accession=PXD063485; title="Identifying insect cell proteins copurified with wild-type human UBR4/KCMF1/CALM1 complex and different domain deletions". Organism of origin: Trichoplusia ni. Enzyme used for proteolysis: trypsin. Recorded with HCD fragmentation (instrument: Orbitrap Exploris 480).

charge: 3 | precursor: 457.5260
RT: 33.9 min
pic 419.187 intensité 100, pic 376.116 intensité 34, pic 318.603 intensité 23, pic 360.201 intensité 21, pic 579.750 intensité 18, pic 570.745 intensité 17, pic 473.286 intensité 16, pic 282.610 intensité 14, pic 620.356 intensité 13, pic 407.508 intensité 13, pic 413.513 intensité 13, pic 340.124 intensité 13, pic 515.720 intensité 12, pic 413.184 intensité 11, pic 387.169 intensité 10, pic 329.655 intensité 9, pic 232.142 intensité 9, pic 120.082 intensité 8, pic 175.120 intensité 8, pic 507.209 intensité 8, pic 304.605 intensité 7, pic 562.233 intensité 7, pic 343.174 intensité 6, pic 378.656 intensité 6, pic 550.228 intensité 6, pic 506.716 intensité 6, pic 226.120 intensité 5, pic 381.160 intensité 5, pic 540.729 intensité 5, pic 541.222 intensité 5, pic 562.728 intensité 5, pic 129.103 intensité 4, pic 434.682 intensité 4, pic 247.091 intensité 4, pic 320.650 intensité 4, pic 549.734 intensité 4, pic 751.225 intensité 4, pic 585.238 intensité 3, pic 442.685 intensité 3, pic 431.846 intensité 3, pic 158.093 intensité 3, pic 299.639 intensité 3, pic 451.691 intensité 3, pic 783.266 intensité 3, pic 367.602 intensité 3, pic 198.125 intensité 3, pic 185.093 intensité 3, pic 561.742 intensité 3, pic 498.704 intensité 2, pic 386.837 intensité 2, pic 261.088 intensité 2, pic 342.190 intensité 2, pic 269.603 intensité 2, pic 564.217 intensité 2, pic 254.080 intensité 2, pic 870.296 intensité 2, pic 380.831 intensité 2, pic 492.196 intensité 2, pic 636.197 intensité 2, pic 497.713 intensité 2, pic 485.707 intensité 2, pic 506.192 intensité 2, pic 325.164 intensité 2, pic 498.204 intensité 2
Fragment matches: 175.12 is y(1) +R, 232.14 is y(2) +G, 360.20 is y(3) +Q, 473.29 is y(4) +L, 620.36 is y(5) +F, 451.69 is y(7) 2+ +E[Cation:Ca]D, 515.72 is y(8) 2+ +Q, 579.75 is y(9) 2+ +Q, 386.84 is y(9) 3+, 419.19 is y(10) 3+ +P, 636.20 is b(5), 751.23 is b(6) +D, 158.09 is y(1)-NH3, 342.19 is y(3)-H2O, 343.17 is y(3)-NH3, 442.69 is y(7)-H2O 2+, 506.72 is y(8)-H2O 2+, 507.21 is y(8)-NH3 2+, 570.75 is y(9)-H2O 2+, 185.09 is a(2), 783.27 is PQQE[Cation:Ca]DF internal, 120.08 is imm. F
Likeliest peptide: DPQQEDFLQGR + a calcium ion in place of two protons (+37.947 Da) (site open)
How sure: strong, 90%
From protein: Protein purity of essence (LOC113494523, A0A7E5VK81) | Organism: Trichoplusia ni | Neutral mass: 1369.556 Da